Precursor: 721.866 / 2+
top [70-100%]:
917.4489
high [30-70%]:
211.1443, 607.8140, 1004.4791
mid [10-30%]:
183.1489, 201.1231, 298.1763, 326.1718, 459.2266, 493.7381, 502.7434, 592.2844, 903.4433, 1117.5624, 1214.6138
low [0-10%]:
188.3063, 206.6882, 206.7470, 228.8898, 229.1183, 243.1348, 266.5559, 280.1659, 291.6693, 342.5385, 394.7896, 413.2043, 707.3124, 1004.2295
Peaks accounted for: 592.2844: y5 | 707.3124: y6 +D | 917.4489: y8 +PL | 459.2266: y8(2+) | 1004.4791: y9 +S | 502.7434: y9(2+) | 1117.5624: y10 +L | 1214.6138: y11 +P | 607.8140: y11(2+) | 229.1183: b2 +DL | 326.1718: b3 +P | 493.7381: y9-H2O(2+) | 201.1231: a2 | 298.1763: a3 | 183.1489: LP-CO internal | 211.1443: LP internal | 413.2043: SPLD internal
Best hit: DLPLSPLDNAMTR (confidence 0.99)
Modified residues: none | Formula: C61H103N17O21S | Explained intensity: 84% | Cleavages seen: 6 of 12 | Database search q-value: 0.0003 | Taxon: Eubacterium maltosivorans | Neutral mass: 1441.717 Da | Residues whose order the peaks leave open: D1-L2, P6-L7, N9-R13

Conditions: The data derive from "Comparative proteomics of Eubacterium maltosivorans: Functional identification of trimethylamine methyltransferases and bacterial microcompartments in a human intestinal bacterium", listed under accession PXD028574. The sample was obtained from Eubacterium maltosivorans. Recorded for this sample: material: cells; medium: basal medium with 2.5 g/L peptone and 2.5 g/L yeast extract; treatment: carnitine; dose: 20 mM; time: late exponential phase. Digestion protease: trypsin. For these measurements the instrument was Orbitrap Exploris 480 and fragmentation was done by HCD.